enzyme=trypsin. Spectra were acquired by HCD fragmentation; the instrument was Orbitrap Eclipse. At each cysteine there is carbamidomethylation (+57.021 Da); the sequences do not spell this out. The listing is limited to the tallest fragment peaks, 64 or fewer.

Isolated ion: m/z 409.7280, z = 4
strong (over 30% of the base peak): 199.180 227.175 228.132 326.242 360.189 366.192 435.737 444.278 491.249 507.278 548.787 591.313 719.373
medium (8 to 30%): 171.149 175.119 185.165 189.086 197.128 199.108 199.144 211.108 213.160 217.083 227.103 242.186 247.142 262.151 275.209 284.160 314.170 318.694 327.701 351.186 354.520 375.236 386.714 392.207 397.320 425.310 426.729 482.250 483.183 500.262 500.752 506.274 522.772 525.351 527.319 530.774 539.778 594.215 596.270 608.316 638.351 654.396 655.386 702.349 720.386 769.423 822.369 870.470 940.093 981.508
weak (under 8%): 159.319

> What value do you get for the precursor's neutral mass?
Take the m/z, subtract 1.00728, multiply what remains by 4, and you get 1634.883 Da.

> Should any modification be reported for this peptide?
Nope.

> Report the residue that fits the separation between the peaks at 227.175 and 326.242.
The two peaks differ by 99.067; this matches valine (V), residue mass 99.068.

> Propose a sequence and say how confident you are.
LLVVDPETDEHLKK
Match confidence: confident

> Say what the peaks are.
- y(2), 275.209
- y(4), 525.351
- y(5), 654.396
- y(5)++, 327.701
- y(6), 769.423
- y(7), 870.470
- y(7)++, 435.737
- y(8)++, 500.262
- y(9)++, 548.787
- y(9)+++, 366.192
- b(2), 227.175
- b(3), 326.242
- b(4), 425.310
- y(5)-H2O++, 318.694
- y(7)-H2O++, 426.729
- y(8)-H2O, 981.508
- y(8)-H2O++, 491.249
- y(9)-H2O++, 539.778
- a(2), 199.180
- a(4), 397.320
- internal-VV-CO, 171.149
- internal-LV-CO, 185.165
- internal-TD-CO, 189.086
- internal-PE-CO, 199.108
- internal-VV, 199.144
- internal-LV, 213.160
- internal-TD, 217.083
- internal-PE, 227.103
- internal-LK, 242.186
- internal-VVD, 314.170
- internal-TDEH, 483.183

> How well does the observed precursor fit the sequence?
With a calculated m/z of 409.7293, the error comes to -3.1 ppm.

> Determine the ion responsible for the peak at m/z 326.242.
The ion at m/z 326.242 is b(3), corresponding to the first 3 residues (LLV), charge 1+.

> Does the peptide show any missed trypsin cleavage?
1 altogether: after K13.

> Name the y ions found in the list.
y2, y4, y5, y6, y7, y8 and y9.